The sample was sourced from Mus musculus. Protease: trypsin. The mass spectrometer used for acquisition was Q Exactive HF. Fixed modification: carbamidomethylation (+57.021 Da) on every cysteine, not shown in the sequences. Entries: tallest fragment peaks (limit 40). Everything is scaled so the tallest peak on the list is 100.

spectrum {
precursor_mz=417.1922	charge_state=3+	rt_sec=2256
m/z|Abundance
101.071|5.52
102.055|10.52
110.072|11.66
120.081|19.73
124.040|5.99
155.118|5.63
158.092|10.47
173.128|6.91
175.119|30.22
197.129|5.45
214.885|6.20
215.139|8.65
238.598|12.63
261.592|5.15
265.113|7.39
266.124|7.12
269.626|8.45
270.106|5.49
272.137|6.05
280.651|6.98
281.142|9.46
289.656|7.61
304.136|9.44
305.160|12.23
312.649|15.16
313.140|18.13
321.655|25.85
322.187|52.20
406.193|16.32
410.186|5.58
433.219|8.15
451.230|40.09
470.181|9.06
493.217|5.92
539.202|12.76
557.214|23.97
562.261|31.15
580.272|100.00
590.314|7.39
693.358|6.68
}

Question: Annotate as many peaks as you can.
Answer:
  175.119 y(1) +R
  322.187 y(2) +F
  451.230 y(3) +E
  580.272 y(4) +E
  693.358 y(5) +I
  470.181 b(4)
  557.214 b(5) +S
  158.092 y(1)-NH3
  305.160 y(2)-NH3
  433.219 y(3)-H2O
  562.261 y(4)-H2O
  493.217 b(5)-CH4SO
  539.202 b(5)-H2O
  270.106 b(5)-H2O(2+)
  266.124 int. HQ
  101.071 immonium Q
  102.055 immonium E
  110.072 immonium H
  120.081 immonium F

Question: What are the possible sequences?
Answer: GM[Oxidation]HQSIEEFR - 99%